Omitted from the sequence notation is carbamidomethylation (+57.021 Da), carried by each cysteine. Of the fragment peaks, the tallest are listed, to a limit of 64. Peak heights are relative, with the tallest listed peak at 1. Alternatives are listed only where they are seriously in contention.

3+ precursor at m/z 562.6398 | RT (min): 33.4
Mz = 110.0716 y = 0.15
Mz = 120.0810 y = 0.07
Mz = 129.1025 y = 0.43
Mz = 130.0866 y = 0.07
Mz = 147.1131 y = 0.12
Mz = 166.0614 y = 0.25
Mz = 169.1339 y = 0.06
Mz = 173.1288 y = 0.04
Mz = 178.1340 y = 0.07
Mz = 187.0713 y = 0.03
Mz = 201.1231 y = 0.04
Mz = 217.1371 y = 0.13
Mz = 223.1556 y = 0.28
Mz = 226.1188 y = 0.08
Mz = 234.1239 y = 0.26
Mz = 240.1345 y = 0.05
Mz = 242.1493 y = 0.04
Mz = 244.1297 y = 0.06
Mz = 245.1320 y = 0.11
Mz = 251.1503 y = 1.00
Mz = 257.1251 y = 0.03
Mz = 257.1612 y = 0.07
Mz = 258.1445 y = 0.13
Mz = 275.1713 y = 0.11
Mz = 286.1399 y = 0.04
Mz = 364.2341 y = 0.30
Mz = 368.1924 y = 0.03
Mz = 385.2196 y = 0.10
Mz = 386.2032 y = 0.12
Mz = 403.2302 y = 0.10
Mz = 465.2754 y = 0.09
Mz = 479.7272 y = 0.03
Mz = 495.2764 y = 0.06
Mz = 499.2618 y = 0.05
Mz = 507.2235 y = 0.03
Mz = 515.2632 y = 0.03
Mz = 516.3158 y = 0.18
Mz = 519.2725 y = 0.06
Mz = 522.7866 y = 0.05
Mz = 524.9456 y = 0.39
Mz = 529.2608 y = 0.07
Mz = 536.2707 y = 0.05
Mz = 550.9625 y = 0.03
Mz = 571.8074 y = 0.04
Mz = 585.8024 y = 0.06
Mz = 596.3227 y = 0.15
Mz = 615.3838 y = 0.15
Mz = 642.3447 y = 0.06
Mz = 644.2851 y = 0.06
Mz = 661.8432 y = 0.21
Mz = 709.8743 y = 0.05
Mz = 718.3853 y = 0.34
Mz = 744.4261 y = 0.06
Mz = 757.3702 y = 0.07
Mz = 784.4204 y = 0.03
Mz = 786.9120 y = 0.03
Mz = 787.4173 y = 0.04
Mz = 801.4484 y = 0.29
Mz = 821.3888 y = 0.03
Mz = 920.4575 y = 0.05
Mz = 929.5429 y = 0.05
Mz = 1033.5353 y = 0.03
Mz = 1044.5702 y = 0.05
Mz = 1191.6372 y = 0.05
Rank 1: LHLMFDKGEVIQQK
Confidence: firm
Other candidates: nothing close
PTMs: none | Monoisotopic mass: 1684.8971 Da | Cleavages seen: 13 of 13 | Neutral mass: 1684.898 Da
Ions assigned: 147.1131 = y1; 275.1713 = y2; 403.2302 = y3; 516.3158 = y4; 615.3838 = y5; 744.4261 = y6; 801.4484 = y7; 929.5429 = y8; 465.2754 = y8^2; 1044.5702 = y9; 522.7866 = y9^2; 1191.6372 = y10; 596.3227 = y10^2; 661.8432 = y11^2; 718.3853 = y12^2; 786.9120 = y13^2; 524.9456 = y13^3; 251.1503 = b2; 364.2341 = b3; 495.2764 = b4; 642.3447 = b5; 757.3702 = b6; 536.2707 = b9^2; 585.8024 = b10^2; 129.1025 = y1-H2O; 130.0866 = y1-NH3; 257.1612 = y2-H2O; 258.1445 = y2-NH3; 385.2196 = y3-H2O; 386.2032 = y3-NH3; 784.4204 = y7-NH3; 709.8743 = y12-NH3^2; 223.1556 = a2; 187.0713 = internal-GE; 217.1371 = internal-LM-CO; 242.1493 = internal-IQ; 244.1297 = internal-DK; 245.1320 = internal-LM; 257.1251 = internal-QQ; 286.1399 = internal-GEV; 529.2608 = internal-HLMF; 110.0716 = H immonium; 120.0810 = F immonium; 787.4173 = y13^2 M+1

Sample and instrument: Sample conditions: run type: standard. The peptide ions were fragmented by HCD. Origin: chemical peptide synthesis.